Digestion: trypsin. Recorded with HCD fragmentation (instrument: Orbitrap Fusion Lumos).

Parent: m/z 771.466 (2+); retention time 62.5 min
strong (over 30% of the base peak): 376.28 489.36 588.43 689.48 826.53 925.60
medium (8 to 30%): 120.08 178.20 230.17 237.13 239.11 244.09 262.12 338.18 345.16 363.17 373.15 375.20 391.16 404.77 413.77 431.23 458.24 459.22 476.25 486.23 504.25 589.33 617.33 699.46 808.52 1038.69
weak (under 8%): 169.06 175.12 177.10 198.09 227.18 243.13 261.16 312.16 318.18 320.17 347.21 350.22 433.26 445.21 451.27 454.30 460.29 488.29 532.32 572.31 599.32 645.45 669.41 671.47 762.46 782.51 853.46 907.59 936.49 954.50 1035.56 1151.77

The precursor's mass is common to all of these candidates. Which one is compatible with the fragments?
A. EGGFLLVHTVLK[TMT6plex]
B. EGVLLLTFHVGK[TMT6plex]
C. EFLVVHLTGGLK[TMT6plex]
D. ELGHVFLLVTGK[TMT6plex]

A = EGGFLLVHTVLK[TMT6plex]. b and y ions matched to peaks: 14 for A, 1 for B, 2 for C and 2 for D.

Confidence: confident
Marked peaks:
120.08  F immonium
169.06  b2-H2O
227.18  internal LL
230.17  whole tag
237.13  internal VH
239.11  internal HT
244.09  b3
261.16  internal FL
262.12  internal GGF
318.18  internal GFL
320.17  internal VHT-H2O
338.18  internal VHT
350.22  internal LVH
363.17  a4
373.15  b4-H2O
375.20  internal GGFL
376.28  y1
391.16  b4
451.27  internal LVHT
454.30  y6-H2O 2+
476.25  a5
486.23  b5-H2O
489.36  y2
504.25  b5
588.43  y3
589.33  a6
599.32  b6-H2O
617.33  b6
671.47  y4-H2O
689.48  y4
762.46  parent-H2O 2+
808.52  y5-H2O
826.53  y5
853.46  b8
907.59  y6-H2O
925.60  y6
936.49  b9-H2O
954.50  b9
1035.56  b10-H2O
1038.69  y7
1151.77  y8